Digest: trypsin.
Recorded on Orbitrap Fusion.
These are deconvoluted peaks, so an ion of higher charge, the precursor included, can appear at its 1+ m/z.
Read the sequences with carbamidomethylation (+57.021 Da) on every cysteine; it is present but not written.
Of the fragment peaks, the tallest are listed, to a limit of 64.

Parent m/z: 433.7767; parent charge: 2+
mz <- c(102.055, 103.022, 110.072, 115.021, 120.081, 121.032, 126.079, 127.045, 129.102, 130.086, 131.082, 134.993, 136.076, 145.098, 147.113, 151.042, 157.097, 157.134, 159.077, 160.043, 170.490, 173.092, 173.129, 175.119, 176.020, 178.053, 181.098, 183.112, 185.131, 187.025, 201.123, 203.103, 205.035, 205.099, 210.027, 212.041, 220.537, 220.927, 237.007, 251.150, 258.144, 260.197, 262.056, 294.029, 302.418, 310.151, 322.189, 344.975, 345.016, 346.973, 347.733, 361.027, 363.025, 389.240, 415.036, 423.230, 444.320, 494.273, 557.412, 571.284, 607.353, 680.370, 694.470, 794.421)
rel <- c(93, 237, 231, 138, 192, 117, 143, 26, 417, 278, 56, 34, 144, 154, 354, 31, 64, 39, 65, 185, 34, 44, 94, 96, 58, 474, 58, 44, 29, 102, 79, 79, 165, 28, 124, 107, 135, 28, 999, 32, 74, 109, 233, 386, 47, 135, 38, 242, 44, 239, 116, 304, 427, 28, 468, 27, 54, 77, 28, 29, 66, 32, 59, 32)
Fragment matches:
| m/z | ion |
|---|---|
| 147.113 | y1 +K |
| 260.197 | y2 +L |
| 444.320 | y4 +AL |
| 557.412 | y5 +I |
| 694.470 | y6 +H |
| 347.733 | y6^2 |
| 173.092 | b2 +TA |
| 310.151 | b3 +H |
| 423.230 | b4 +I |
| 494.273 | b5 +A |
| 607.353 | b6 +L |
| 129.102 | y1-H2O |
| 130.086 | y1-NH3 |
| 145.098 | a2 |
| 110.072 | H immonium |
Putative peptide: TAHIALLK
Match probability: 99%
Other candidates: none
Formula: C40H71N11O10
Calculated mass: 865.5385 Da
Precursor error: +0.4 ppm
Bond coverage: 6 of 7
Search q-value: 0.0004
Precursor neutral mass: 865.539 Da